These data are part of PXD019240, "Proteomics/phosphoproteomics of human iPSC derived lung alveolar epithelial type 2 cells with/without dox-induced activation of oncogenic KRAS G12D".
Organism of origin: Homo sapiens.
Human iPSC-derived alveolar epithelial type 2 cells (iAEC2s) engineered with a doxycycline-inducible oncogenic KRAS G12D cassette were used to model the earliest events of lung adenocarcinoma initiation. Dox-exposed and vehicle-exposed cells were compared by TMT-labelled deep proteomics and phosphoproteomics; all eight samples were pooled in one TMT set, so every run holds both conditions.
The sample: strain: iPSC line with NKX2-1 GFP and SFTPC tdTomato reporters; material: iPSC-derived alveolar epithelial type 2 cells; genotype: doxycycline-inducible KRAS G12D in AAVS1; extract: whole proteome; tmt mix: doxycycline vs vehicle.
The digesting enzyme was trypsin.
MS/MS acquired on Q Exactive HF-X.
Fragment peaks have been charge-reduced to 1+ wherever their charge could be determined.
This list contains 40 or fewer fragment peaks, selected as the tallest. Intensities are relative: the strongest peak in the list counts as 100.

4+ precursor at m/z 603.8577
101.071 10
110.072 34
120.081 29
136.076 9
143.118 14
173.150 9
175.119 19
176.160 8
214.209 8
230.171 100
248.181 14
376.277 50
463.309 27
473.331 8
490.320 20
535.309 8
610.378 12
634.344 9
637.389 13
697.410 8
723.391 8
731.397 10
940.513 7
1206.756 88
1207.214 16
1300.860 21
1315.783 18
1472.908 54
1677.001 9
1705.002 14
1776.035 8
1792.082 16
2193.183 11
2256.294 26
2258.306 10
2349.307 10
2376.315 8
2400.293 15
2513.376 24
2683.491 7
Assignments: {"230.171": "cleaved tag", "1472.908": "b7", "376.277": "y1", "120.081": "imm F", "1300.860": "b5", "490.320": "y2", "1705.002": "b9", "637.389": "y3", "101.071": "imm Q", "1677.001": "a9", "1776.035": "b10", "940.513": "y6"}
Hits:
1. [TMT6plex]-QLK[TMT6plex]K[TMT6plex]DGDMTAFNK[TMT6plex]: almost certain, 99%
Formula: C96[13C]16H186N22[15N]4O29S | Monoisotopic mass: 2411.4018 Da | Precursor mass error: -0.0 ppm | Matched intensity: 42% | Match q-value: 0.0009 | Protein: Eukaryotic translation initiation factor 4E transporter (EIF4ENIF1, Q9NRA8) | Neutral mass: 2411.402 Da | Residues whose order the peaks leave open: Q1-D5, G6-D7, M8-T9